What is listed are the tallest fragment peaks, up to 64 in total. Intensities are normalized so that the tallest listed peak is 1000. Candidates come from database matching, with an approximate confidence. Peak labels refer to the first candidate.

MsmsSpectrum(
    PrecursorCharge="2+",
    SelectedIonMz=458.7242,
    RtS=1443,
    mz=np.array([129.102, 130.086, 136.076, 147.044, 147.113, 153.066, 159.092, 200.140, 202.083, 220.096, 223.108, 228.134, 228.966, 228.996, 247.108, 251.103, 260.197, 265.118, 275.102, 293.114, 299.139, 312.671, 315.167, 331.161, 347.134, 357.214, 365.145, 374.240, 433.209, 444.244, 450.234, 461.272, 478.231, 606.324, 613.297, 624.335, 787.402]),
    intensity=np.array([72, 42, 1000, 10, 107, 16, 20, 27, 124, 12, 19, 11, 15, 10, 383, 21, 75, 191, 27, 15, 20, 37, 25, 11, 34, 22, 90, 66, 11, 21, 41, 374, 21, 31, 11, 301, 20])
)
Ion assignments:
- y1-H2O, 129.102
- y1-NH3, 130.086
- Y immonium, 136.076
- y1, 147.113
- int(NI-CO), 200.140
- int(SN), 202.083
- int(YS-CO), 223.108
- int(NI), 228.134
- int(YS), 251.103
- y2, 260.197
- a2, 265.118
- b2-H2O, 275.102
- b2, 293.114
- y5++, 312.671
- int(SNI), 315.167
- int(YSN-H2O), 347.134
- y3-NH3, 357.214
- int(YSN), 365.145
- y3, 374.240
- y4-NH3, 444.244
- y4, 461.272
- int(YSNI), 478.231
- y5-H2O, 606.324
- y5, 624.335
- y6, 787.402
Suggested sequence: EYYSNIK - confident, 99%
PTMs: none
Explained intensity: 83%
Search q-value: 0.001
Residues whose order the peaks leave open: none

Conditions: Sample details: organism: Metallosphaera javensis; material: whole cells; treatment: none (host monoculture). Protease: trypsin. The mass spectrometer used was Orbitrap Exploris 480, with HCD as the fragmentation method.